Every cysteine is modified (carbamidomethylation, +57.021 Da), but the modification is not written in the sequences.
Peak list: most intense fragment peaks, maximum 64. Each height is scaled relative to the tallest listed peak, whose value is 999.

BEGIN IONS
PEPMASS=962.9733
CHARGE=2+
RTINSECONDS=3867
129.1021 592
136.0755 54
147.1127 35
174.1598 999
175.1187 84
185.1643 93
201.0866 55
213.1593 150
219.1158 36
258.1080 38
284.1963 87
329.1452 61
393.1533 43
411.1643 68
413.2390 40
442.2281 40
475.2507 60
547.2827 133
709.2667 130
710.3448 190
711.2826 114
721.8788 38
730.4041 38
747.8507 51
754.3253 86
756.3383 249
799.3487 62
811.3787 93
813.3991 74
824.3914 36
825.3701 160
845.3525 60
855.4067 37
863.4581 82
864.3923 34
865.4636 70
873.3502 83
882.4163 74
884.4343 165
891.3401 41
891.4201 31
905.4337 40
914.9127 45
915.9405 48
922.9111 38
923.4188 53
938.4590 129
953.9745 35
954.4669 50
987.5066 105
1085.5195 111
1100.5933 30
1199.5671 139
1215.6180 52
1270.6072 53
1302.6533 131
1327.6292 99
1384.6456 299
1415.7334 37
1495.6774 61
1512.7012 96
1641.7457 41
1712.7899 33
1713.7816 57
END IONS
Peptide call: VLAEQGGANFLDYGSIDR (confidence 99%)
Elemental formula: C84H129N23O29
Precursor error: -0.3 ppm
Matched intensity: 36%
Bond coverage: 13 of 17
Protein's organism: Candida albicans
Neutral mass: 1923.932 Da
Stretches of unproven order: V1-L2, G14-D17
Assigned peaks:
y1 175.1187
y5 547.2827
y6 710.3448
y7 825.3701
y8 938.4590
y9 1085.5195
y10 1199.5671
y11 1270.6072
y12 1327.6292
y13 1384.6456
y14 1512.7012
y15 1641.7457
y16 1712.7899
b2 213.1593
b3 284.1963
b4 413.2390
y14-NH3 1495.6774
y14-H2O(2+) 747.8507
a2 185.1643
precursor-H2O(2+) 953.9745
precursor-NH3(2+) 954.4669
AEQ internal 329.1452
LAEQ internal 442.2281
imm Y 136.0755
y16 isotope 1713.7816

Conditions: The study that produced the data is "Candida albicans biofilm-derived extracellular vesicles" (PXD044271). The sample originates from Candida albicans. Sample details: strain: SC5314; material: biofilm-derived extracellular vesicles; medium: RPMI 1640 with HEPES; time: 48 h biofilm growth. For digestion, trypsin was used. Mass spectrometer: Q Exactive HF.